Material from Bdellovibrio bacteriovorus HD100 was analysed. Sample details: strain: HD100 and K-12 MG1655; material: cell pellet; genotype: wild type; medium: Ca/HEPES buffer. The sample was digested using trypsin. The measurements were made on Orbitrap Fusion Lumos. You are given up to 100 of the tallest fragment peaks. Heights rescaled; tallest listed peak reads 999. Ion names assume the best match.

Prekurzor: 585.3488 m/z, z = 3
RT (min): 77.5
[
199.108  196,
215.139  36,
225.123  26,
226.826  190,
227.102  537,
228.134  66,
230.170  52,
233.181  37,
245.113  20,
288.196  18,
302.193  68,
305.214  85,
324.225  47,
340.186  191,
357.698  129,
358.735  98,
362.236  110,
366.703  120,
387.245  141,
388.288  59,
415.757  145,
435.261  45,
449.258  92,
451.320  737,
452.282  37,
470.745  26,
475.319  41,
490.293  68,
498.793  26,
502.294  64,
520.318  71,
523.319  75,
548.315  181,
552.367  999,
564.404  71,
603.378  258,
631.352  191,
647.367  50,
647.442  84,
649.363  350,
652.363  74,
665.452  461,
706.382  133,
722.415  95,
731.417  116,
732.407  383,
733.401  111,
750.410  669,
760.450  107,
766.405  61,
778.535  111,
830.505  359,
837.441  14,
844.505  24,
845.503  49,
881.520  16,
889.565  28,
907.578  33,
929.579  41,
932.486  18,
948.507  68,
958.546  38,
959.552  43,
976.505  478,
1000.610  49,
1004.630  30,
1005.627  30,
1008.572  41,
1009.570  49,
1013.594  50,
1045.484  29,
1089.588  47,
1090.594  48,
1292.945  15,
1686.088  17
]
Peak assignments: y(1) +K[+304.2071] (451.320) | y(2) +T (552.367) | y(3) +L (665.452) | y(4) +I (778.535) | y(5) +E (907.578) | y(6) +P (1004.630) | b(1) +[+304.2071]-G (362.236) | b(2) +W (548.315) | b(3) +T (649.363) | b(4) +T (750.410) | b(6) +PE (976.505) | b(7) +I (1089.588) | y(3)-H2O (647.442) | y(3)-H2O++ (324.225) | y(5)-H2O (889.565) | b(3)-H2O (631.352) | a(2) (520.318) | a(4) (722.415) | a(6) (948.507) | int. TP (199.108) | int. LT (215.139) | int. PE (227.102) | int. PEI (340.186) | tag ion (305.214) | y(6) M+1 (1005.627) | b(7) M+1 (1090.594)
Peptide candidates:
1. [+304.2071]-GWTTPEILTK[+304.2071] | 99%
Modifications: a TMTpro tag on the N-terminus and a TMTpro tag on K10
Elemental formula: C69[13C]14H134N14[15N]4O22
Theoretical neutral mass: 1753.0271 Da
Protein match: Activator of Hsp90 ATPase homologue 1/2-like C-terminal domain-containing protein (Bd3671, Q6MH84)
Protein positions: 25-34
Protein's organism: Bdellovibrio bacteriovorus
Precursor neutral mass: 1753.025 Da